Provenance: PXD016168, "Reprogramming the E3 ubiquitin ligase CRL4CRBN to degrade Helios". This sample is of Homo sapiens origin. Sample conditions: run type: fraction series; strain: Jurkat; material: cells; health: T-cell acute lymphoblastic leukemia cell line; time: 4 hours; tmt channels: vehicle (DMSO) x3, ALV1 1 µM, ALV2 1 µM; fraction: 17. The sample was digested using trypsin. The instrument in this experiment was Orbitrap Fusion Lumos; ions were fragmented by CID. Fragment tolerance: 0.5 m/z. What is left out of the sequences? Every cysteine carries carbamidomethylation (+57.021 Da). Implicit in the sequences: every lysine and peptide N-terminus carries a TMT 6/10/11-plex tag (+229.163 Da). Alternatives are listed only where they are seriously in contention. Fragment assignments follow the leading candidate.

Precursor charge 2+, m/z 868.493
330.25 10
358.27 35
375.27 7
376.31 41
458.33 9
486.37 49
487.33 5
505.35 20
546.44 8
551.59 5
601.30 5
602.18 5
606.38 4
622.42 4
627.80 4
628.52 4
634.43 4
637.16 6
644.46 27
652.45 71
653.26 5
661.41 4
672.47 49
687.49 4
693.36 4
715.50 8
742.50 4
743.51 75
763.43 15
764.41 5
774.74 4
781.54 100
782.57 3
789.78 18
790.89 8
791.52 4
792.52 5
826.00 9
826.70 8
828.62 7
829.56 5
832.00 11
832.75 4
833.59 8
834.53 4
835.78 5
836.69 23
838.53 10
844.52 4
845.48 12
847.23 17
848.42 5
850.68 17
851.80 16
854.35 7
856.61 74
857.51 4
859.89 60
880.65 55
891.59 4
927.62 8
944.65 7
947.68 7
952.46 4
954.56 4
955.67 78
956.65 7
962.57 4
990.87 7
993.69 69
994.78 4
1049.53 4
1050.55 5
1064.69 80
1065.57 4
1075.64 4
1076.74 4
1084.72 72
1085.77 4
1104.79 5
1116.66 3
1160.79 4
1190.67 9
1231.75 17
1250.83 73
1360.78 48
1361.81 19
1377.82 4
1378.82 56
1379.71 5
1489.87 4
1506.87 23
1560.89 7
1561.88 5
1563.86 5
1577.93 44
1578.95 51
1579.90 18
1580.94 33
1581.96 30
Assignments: y1 +K (376.31), y2 +E (505.35), y3 +F (652.45), y4 +E (781.54), y5 +V (880.65), y6 +L (993.69), y7 +A (1064.69), y8 +W (1250.83), y9 +Q (1378.82), b1 +Q (358.27), b2 +Q (486.37), b3 +W (672.47), b4 +A (743.51), b5 +L (856.61), b6 +V (955.67), b7 +E (1084.72), b8 +F (1231.75), b9 +E (1360.78), y3-H2O (634.43), y4-H2O (763.43), b5-H2O (838.53), a1 (330.25), a2 (458.33), a3 (644.46), a4 (715.50), a5 (828.62), a6 (927.62), precursor-H2O++ (859.89), y3 isotope (653.26), y4 isotope (782.57), b5 isotope (857.51), b6 isotope (956.65), y6 isotope (994.78), y7 isotope (1065.57), b7 isotope (1085.77), y9 isotope (1379.71)
Potential peptides:
#1 QQWALVEFEK - 99%
Mods: only the fixed ones
Share of listed intensity explained: 68%
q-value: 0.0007
Organism: Homo sapiens